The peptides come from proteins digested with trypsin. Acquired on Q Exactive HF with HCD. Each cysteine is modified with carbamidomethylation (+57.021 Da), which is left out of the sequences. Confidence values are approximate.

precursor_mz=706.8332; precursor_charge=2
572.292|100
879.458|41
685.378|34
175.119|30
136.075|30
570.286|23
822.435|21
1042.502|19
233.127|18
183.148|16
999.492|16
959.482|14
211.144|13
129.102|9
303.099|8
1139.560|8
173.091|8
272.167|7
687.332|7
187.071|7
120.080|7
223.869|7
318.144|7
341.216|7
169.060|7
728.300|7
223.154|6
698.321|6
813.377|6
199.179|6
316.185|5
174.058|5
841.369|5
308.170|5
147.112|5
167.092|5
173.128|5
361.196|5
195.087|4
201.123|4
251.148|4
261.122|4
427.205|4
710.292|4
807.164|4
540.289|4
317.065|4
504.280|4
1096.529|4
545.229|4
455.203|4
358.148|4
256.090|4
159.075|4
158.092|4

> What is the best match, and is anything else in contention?
EGSPYGHLPNWR
Posterior probability: 0.99
Lower-ranked matches: none found

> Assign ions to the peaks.
136.08: imm(Y), 158.09: y1-NH3, 159.08: a2, 167.09: int(GH-CO), 169.06: b2-H2O, 175.12: y1, 183.15: int(LP-CO), 187.07: b2, 195.09: int(GH), 211.14: int(LP), 223.15: int(HL-CO), 233.13: int(PY-CO), 251.15: int(HL), 256.09: b3-H2O, 261.12: int(PY), 308.17: int(GHL), 318.14: int(PYG), 358.15: int(YGH), 361.20: y2, 455.20: int(PYGH), 570.29: y9²⁺, 572.29: y4, 685.38: y5, 698.32: precursor-NH3²⁺, 710.29: b7-H2O, 728.30: b7, 822.44: y6, 841.37: b8, 879.46: y7, 1042.50: y8, 1139.56: y9

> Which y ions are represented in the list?
y1, y2, y4, y5, y6, y7, y8 and y9.

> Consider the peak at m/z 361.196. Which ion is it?
The peak at m/z 361.196 belongs to y2, i.e. the last 2 residues (WR), charge 1+.